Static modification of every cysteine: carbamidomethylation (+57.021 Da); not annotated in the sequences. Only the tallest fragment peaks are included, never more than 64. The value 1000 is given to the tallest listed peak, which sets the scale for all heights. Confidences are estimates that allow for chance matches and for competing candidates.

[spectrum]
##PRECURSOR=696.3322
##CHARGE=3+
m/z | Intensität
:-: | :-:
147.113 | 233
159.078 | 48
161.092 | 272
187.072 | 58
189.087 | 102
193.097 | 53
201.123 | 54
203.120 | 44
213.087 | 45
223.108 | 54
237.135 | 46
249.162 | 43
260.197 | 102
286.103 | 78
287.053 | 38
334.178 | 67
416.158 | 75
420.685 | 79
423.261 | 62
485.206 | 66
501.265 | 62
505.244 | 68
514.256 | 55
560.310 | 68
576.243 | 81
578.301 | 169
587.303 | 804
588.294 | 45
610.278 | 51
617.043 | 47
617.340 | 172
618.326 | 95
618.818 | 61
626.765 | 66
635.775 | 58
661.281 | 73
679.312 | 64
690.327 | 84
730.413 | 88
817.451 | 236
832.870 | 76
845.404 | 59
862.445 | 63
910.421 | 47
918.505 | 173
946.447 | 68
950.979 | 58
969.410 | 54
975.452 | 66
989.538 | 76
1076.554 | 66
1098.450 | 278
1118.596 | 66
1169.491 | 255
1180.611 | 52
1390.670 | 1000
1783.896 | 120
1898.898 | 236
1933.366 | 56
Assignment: TSDYHVHEEATSLGHYIK
Match probability: 99%
PTMs: none
Molecular formula: C92H135N25O31
Calculated monoisotopic mass: 2085.9756 Da
Precursor error: -0.4 ppm
Matched intensity: 48%
Cleavages seen: 13 of 17
From protein: Glucosidase II subunit alpha (NEMVEDRAFT_v1g238696, A7RJ81)
Position in protein: 415-432
Protein's organism: Nematostella vectensis
Precursor neutral mass: 2085.975 Da
Fragment assignments:
1098.450 b9
161.092 a2
1169.491 b10
817.451 y7
1898.898 y16
147.113 y1
918.505 y8
617.340 y5
1783.896 y15
260.197 y2
189.087 b2
730.413 y6
690.327 precursor-H2O^3+
576.243 b10-H2O^2+
420.685 b7^2+
286.103 b3-H2O
832.870 b15^2+
989.538 y9
416.158 internal DYH
560.310 y4
626.765 b11-H2O^2+
485.206 b8^2+
1118.596 y10
423.261 y3
635.775 b11^2+
969.410 b8
201.123 internal SL
237.135 internal HV

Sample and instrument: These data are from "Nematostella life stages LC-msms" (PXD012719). This one is from Nematostella vectensis. Protease: trypsin. Tandem mass spectra were obtained on Q Exactive. Charge deconvolution was applied to those fragments whose charge was readable.